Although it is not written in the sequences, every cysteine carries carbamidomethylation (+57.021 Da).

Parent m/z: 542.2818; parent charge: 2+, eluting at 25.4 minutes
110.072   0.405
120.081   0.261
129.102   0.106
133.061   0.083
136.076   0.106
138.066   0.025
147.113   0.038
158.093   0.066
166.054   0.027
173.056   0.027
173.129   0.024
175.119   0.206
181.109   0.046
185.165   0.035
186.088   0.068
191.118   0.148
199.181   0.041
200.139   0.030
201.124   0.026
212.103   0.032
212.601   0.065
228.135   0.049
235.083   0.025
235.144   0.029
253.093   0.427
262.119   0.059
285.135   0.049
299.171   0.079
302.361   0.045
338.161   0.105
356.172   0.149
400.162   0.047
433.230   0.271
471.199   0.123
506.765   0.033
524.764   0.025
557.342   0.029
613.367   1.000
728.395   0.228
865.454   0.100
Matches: {"AFHDPLLDR": "99%"}
Elemental formula: C49H74N14O14
Calculated mass: 1082.5509 Da
Precursor error: -1.7 ppm
Share of listed intensity explained: 76%
Bonds covered: 5 of 8
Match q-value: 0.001
Neutral mass: 1082.549 Da
Identified fragments:
110.072   0.405 "imm H"
120.081   0.261 "imm F"
129.102   0.106 "?"
133.061   0.083 "?"
136.076   0.106 "?"
138.066   0.025 "?"
147.113   0.038 "?"
158.093   0.066 "y1-NH3"
166.054   0.027 "?"
173.056   0.027 "?"
173.129   0.024 "?"
175.119   0.206 "y1"
181.109   0.046 "?"
185.165   0.035 "?"
186.088   0.068 "?"
191.118   0.148 "a2"
199.181   0.041 "?"
200.139   0.030 "?"
201.124   0.026 "?"
212.103   0.032 "?"
212.601   0.065 "?"
228.135   0.049 "?"
235.083   0.025 "?"
235.144   0.029 "?"
253.093   0.427 "int HD"
262.119   0.059 "?"
285.135   0.049 "int FH"
299.171   0.079 "?"
302.361   0.045 "?"
338.161   0.105 "b3-H2O"
356.172   0.149 "b3"
400.162   0.047 "int FHD"
433.230   0.271 "y7++"
471.199   0.123 "b4"
506.765   0.033 "y8++"
524.764   0.025 "?"
557.342   0.029 "?"
613.367   1.000 "y5"
728.395   0.228 "y6"
865.454   0.100 "y7"

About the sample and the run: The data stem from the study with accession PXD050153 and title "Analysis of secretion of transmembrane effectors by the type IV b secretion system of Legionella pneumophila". Origin (species): Legionella pneumophila. Proteins were cut into peptides with trypsin. Tandem mass spectra were obtained on Q Exactive by means of HCD fragmentation.